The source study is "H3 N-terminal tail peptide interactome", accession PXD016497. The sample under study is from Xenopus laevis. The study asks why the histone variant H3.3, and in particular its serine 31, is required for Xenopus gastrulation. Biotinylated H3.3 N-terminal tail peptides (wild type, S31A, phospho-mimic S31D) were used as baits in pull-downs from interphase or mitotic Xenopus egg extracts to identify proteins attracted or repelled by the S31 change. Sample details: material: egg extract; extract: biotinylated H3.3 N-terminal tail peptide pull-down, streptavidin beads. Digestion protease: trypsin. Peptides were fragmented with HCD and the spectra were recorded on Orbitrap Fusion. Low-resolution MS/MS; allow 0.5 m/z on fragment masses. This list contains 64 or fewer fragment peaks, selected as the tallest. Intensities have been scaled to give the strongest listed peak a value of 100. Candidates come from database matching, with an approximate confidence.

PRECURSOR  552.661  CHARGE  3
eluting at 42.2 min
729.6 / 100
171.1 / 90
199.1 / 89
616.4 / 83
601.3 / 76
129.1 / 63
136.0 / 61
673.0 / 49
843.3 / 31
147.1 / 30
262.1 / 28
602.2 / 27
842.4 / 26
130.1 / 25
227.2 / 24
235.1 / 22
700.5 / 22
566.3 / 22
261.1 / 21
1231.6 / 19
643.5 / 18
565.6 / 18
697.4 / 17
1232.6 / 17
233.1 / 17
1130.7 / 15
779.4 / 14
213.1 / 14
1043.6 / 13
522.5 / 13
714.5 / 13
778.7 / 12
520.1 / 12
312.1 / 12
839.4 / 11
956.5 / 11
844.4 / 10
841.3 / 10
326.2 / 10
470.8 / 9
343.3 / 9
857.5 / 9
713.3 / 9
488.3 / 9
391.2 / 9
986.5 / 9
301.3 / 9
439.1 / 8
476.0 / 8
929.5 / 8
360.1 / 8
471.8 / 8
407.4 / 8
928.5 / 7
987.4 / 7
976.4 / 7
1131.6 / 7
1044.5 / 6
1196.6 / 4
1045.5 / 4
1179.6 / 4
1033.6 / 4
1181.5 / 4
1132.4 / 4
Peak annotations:
262.1: y2
391.2: y3
601.3: y5
301.3: y5 2+
700.5: y6
929.5: y8
986.5: y9
1043.6: y10
522.5: y10 2+
1130.7: y11
566.3: y11 2+
1231.6: y12
616.4: y12 2+
673.0: y13 2+
729.6: y14 2+
779.4: y15 2+
199.1: b2
312.1: b3
213.1: b4 2+
956.5: b10
407.4: b4-H2O
171.1: a2
602.2: y5 isotope
1044.5: y10 isotope
1131.6: y11 isotope
1232.6: y12 isotope
Peptide call: VVLITSGGTKVPLESR
Probability: 99%
Next best: none in contention
Formula: C73H130N20O23; Matched intensity: 57%; Bonds covered: 12 of 15; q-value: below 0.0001; Observed mass: 1654.961 Da